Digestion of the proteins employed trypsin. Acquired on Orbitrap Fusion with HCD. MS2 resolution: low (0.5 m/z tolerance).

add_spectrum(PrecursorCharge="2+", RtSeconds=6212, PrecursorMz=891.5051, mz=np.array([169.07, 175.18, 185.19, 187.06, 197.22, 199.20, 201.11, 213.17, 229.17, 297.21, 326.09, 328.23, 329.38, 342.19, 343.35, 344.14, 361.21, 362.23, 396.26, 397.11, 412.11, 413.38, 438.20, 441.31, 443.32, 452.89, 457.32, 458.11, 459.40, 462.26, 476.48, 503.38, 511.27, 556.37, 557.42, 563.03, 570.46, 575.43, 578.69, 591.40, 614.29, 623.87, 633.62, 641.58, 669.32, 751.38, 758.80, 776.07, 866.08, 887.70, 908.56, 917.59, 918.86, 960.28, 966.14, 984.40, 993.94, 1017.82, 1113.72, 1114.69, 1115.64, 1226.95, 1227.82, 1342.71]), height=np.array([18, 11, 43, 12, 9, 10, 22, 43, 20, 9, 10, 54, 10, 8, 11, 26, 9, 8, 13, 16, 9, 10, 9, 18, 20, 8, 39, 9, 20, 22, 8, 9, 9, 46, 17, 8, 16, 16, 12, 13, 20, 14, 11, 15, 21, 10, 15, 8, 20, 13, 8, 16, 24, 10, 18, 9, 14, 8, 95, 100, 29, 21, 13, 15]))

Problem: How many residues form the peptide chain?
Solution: 16 residues long.

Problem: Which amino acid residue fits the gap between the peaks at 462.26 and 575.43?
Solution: That is a gap of 113.17, so it matches leucine or isoleucine (L/I) (residue mass 113.08).

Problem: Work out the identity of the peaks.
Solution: [(175.18, "y1"), (185.19, "a2"), (213.17, "b2"), (328.23, "b3"), (361.21, "y3"), (413.38, "a4"), (441.31, "b4"), (459.40, "y8²⁺"), (462.26, "y4"), (556.37, "b5"), (557.42, "b5+i"), (575.43, "y5"), (669.32, "b6"), (917.59, "y8"), (1113.72, "y10")]

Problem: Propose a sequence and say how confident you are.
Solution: VLDLDLPVQTLLTADR
Certainty: 99%
Alternatives: none